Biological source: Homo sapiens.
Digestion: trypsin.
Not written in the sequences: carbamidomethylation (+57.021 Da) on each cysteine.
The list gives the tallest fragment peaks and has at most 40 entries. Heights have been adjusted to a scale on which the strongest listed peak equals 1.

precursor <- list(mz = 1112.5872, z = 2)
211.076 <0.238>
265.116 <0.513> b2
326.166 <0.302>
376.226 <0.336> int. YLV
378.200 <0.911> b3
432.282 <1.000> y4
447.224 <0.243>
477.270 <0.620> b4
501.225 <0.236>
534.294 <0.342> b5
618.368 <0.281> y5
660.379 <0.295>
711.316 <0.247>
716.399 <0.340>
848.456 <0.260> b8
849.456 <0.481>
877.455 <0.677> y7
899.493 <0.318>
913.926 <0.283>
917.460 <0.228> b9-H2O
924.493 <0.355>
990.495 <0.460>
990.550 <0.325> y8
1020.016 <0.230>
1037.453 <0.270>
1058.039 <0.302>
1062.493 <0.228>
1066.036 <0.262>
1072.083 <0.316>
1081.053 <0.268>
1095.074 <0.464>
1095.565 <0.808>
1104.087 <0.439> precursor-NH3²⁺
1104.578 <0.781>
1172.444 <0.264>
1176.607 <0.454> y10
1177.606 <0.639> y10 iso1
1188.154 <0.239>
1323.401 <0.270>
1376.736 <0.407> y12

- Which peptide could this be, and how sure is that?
  TYLVGNSLSLADLCVWATLK
Confidence: secure, 99%